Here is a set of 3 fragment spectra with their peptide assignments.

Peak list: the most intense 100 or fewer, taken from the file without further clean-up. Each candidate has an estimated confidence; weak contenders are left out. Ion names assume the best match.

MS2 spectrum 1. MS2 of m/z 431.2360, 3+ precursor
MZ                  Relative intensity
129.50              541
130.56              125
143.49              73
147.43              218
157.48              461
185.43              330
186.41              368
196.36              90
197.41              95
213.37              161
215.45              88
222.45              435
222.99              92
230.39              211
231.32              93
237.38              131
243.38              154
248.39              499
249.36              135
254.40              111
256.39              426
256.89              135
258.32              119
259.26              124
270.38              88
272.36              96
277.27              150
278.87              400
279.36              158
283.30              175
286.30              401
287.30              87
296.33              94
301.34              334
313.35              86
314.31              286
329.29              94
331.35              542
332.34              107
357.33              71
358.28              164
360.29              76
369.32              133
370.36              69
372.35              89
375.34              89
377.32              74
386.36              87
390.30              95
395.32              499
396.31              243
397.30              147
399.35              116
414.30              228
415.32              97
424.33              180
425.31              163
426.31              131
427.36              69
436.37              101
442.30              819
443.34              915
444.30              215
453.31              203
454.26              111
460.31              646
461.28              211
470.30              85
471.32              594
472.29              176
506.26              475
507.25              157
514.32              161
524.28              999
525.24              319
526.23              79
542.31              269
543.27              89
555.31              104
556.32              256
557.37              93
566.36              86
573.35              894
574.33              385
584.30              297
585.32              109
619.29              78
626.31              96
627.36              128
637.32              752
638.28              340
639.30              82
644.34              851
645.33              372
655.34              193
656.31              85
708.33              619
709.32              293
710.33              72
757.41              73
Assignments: {"248.39": "y2", "301.34": "b3", "358.28": "b4", "377.32": "y3-H2O", "395.32": "y3", "453.31": "b5-H2O", "471.32": "b5", "472.29": "b5 isotope", "524.28": "y4", "525.24": "y4 isotope", "573.35": "b11++", "584.30": "b6", "585.32": "b6 isotope", "619.29": "y5-H2O", "637.32": "y5", "638.28": "y5 isotope", "655.34": "b7", "656.31": "b7 isotope", "708.33": "y6", "709.32": "y6 isotope"}
Top hit: GKDGILALEM(+15.99)TK
Reliability: secure, 99%
Explained intensity: 31%; From protein: 5-methyltetrahydropteroyltriglutamate--homocysteine methyltransferase (metE, Q117R7); Position in protein: 99-110; Precursor neutral mass: 1290.686 Da; Order not fixed by the main ion series: G1-D3

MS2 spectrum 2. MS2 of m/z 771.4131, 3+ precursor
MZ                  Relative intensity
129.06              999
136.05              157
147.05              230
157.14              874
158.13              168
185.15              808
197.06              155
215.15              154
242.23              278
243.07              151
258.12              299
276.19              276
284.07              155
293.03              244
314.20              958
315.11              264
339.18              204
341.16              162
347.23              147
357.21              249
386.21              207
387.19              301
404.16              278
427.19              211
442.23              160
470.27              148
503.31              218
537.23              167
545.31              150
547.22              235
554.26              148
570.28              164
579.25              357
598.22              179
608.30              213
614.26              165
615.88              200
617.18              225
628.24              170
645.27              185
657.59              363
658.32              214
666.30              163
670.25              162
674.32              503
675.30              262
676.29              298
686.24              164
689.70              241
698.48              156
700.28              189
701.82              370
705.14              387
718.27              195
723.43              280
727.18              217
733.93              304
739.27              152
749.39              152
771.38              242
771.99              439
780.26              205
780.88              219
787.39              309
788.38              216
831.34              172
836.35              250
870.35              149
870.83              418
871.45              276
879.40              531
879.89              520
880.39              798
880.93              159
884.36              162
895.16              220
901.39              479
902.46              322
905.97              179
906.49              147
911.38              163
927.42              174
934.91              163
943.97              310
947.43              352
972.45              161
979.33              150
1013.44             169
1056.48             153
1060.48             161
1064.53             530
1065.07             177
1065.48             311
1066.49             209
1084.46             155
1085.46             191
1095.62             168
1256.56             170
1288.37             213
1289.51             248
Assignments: {"129.06": "y1-H2O", "136.05": "imm. Y", "147.05": "y1", "157.14": "a2", "185.15": "b2", "258.12": "y2-H2O", "276.19": "y2", "314.20": "b3", "386.21": "y3-H2O", "387.19": "y3-NH3", "404.16": "y3", "427.19": "b4", "503.31": "y4", "617.18": "y5", "645.27": "y11++", "674.32": "y6", "675.30": "y6 isotope", "701.82": "y12++", "780.88": "y14++", "787.39": "y7", "879.40": "y16++", "901.39": "y8", "902.46": "y8 isotope", "905.97": "b17++", "943.97": "y17++", "1064.53": "y9"}
Top hit: AIELKPTSALSHYNLGNVQEK
Reliability: secure, 99%
Explained intensity: 39%; From protein: Glycosyl transferase, family 2 (Tery_1492, Q115P5); Position in protein: 72-92; Precursor neutral mass: 2311.217 Da; Order not fixed by the main ion series: A1-I2, P6-T7, S8-A9, S11-H12

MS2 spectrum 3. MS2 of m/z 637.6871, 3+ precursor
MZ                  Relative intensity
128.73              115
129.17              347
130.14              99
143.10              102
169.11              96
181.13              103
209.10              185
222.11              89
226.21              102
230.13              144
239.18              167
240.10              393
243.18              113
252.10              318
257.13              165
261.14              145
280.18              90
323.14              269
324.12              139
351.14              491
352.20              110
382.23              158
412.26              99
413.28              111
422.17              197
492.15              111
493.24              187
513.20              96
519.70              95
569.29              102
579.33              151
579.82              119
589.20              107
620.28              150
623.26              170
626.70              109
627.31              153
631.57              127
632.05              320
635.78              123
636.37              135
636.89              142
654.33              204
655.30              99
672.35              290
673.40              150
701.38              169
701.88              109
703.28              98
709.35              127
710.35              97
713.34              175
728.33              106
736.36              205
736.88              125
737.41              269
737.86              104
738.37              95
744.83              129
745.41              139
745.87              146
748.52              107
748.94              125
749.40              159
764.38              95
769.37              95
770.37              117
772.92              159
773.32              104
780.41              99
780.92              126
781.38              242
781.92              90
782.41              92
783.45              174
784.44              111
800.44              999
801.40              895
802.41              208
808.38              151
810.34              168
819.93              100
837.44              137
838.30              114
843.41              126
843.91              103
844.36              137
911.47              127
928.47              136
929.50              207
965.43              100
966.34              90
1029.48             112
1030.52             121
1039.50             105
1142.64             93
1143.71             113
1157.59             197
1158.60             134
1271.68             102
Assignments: {"129.17": "y1-H2O", "209.10": "b2-NH3", "226.21": "b2", "252.10": "y4++", "280.18": "b3-NH3", "351.14": "b4-NH3", "352.20": "b4-NH3 isotope", "422.17": "b5-NH3", "493.24": "b6-NH3", "579.33": "y10++", "623.26": "b7-H2O", "632.05": "prec-H2O+++", "701.38": "y12++", "703.28": "y6", "736.36": "b8-H2O", "736.88": "y13++", "783.45": "y7-NH3", "784.44": "y7-NH3 isotope", "800.44": "y7", "843.41": "y16++", "928.47": "y8", "1157.59": "y10", "1158.60": "y10 isotope"}
Top hit: QPAAAAMLTQKPSNINKK
Reliability: secure, 98%
Explained intensity: 32%; From protein: Uncharacterized protein (Tery_4593, Q10W05); Position in protein: 5-22; Precursor neutral mass: 1910.039 Da; Order not fixed by the main ion series: Q1-P2, M7-L8, T9-Q10, S13-N14, I15-K18

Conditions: This sample is of Trichodesmium erythraeum IMS101 origin. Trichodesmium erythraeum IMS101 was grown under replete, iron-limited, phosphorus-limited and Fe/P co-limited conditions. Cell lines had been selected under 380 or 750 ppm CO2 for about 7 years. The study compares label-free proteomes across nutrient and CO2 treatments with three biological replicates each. Conditions of this sample: strain: IMS101. Peptides were produced with trypsin as the protease. Acquisition was done on Orbitrap Fusion. MS2 resolution: low (0.5 m/z tolerance).